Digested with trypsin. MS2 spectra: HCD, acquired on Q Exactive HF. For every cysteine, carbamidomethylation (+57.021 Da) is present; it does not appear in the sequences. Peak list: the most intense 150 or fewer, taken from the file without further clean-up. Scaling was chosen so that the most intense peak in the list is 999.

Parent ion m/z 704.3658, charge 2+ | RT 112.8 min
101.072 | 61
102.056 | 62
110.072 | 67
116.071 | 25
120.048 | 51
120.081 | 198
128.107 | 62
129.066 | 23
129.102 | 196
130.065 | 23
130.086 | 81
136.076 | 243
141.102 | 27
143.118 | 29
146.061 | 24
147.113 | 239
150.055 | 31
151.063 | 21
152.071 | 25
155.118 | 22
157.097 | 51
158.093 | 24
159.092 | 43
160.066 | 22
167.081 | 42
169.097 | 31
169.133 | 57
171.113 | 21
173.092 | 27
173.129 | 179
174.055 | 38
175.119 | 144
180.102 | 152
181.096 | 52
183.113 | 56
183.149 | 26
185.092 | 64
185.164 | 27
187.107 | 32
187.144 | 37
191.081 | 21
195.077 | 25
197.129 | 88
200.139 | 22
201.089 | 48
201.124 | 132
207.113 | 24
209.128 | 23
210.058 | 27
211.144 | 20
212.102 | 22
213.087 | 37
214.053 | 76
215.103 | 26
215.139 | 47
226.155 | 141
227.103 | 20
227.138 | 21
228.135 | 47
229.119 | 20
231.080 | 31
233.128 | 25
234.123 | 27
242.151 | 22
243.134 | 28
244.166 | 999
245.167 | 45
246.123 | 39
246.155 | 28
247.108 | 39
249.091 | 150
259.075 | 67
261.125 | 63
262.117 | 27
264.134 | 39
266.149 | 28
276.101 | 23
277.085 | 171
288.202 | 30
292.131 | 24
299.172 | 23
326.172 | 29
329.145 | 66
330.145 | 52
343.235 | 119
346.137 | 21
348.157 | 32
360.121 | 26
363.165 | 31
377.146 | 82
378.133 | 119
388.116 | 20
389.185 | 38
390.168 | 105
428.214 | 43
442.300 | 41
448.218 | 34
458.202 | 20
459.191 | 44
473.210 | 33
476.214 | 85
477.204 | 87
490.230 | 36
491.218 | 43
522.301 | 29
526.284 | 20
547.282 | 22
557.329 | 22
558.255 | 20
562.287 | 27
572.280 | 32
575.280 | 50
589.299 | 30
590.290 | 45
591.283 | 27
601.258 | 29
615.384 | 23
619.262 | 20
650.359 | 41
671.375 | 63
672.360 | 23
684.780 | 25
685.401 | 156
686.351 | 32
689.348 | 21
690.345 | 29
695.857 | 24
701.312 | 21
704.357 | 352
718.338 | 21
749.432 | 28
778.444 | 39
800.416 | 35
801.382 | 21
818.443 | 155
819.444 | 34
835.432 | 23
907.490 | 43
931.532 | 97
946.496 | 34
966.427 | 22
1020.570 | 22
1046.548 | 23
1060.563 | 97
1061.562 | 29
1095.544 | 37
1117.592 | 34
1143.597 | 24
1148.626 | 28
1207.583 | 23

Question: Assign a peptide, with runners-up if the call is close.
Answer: VTM[+15.9949]ELFNDVVPK, probability 99%

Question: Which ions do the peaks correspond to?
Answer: E immonium = 102.06, F immonium = 120.08, y1-H2O = 129.10, y1-NH3 = 130.09, y1 = 147.11, a2 = 173.13, b2-H2O = 183.11, b2 = 201.12, y2-H2O = 226.16, y2-NH3 = 227.14, y2 = 244.17, y2 isotope = 245.17, internal-NDV = 329.15, y3 = 343.24, b3 = 348.16, internal-TM[+15.9949]E-H2O = 360.12, internal-FND = 377.15, internal-TM[+15.9949]E = 378.13, internal-M[+15.9949]EL = 390.17, internal-NDVV = 428.21, y4 = 442.30, b4-H2O = 459.19, internal-FNDV = 476.21, b4 = 477.20, internal-LFND = 490.23, internal-TM[+15.9949]EL = 491.22, b5-CH4SO = 526.28, y5 = 557.33, b5-H2O = 572.28, b5 = 590.29, y6 = 671.38, parent-NH3++ = 695.86, y7-H2O = 800.42, y7 = 818.44, y7 isotope = 819.44, y8 = 931.53, b8 = 966.43, y9 = 1060.56, y9 isotope = 1061.56, y10 = 1207.58
Further peaks fit a co-eluting peptide: LM[+15.9949]QIEYALNAVK/2 at m/z 704.88, with b2 = 261.13, b3 = 389.19, y6 = 615.38, y7 = 778.44, y8 = 907.49, y9 = 1020.57, y10 = 1148.63